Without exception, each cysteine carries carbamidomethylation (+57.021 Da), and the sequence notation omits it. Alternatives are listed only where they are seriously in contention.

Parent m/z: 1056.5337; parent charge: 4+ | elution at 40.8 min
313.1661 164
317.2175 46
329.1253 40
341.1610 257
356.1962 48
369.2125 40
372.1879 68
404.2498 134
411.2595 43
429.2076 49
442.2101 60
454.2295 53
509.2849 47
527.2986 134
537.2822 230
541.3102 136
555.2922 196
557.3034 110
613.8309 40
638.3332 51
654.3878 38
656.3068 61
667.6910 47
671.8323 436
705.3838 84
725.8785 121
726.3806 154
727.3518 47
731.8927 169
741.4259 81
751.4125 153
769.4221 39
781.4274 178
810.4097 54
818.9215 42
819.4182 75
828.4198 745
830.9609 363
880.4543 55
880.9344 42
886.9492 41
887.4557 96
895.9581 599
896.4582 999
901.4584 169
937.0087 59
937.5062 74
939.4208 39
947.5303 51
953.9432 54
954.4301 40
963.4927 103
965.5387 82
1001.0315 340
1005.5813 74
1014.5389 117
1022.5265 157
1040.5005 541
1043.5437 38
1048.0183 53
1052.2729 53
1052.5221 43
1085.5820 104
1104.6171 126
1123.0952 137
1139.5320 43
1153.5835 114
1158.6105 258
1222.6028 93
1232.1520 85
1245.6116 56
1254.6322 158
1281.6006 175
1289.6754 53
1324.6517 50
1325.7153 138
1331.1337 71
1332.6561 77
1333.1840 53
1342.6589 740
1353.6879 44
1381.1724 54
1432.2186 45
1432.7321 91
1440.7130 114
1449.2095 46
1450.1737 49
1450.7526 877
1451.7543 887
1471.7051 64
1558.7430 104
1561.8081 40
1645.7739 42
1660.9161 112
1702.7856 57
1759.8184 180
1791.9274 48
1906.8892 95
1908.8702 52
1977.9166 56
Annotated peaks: {"317.22": "y3", "329.13": "internal-PCA", "372.19": "b4", "404.25": "y4", "429.21": "b5", "442.21": "internal-PCAL", "454.23": "internal-PDQL", "541.31": "y5", "557.30": "b6", "613.83": "b12++", "654.39": "y6", "656.31": "internal-PDQLMA", "667.69": "b19+++", "671.83": "y12++", "705.38": "b20+++", "727.35": "y13-H2O++", "731.89": "b14++", "741.43": "y7", "751.41": "b8", "781.43": "b15++", "830.96": "b16++", "901.46": "y8", "937.01": "b18++", "937.51": "b18++ isotope", "953.94": "y18++", "1001.03": "b19++", "1014.54": "y9", "1085.58": "y10", "1123.10": "b21++", "1158.61": "b22++", "1222.60": "y34+++", "1232.15": "b23++", "1245.61": "y11", "1281.60": "y24++", "1324.65": "y12-H2O", "1325.72": "b13", "1331.13": "y25++", "1342.66": "y12", "1432.22": "b28-NH3++", "1432.73": "b28-NH3++ isotope", "1440.71": "b28++", "1471.71": "y13", "1558.74": "y14", "1645.77": "y15", "1660.92": "b16", "1702.79": "y16", "1759.82": "y17", "1906.89": "y18", "1977.92": "y19"}
Call: AQATGKPPQYIAVHVVPDQLMAFGGSSEPCALCSLHSIGK selected as M+1 [0.90]
Formula: C185H293N51O56S3
Share of listed intensity explained: 42%
Protein's organism: Homo sapiens
Order taken from the database: A1-T4, Q9-A12, P17-D18, I38-K40

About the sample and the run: The sample was obtained from Homo sapiens. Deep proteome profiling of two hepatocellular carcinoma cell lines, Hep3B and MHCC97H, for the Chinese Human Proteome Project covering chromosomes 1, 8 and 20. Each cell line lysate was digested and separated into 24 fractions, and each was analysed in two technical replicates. Sample details: run type: fraction series; strain: Hep3B; material: cells; health: hepatocellular carcinoma; method: Q Exactive, data-dependent LC-MS/MS; fraction: fraction 16. Fragmentation technique: HCD.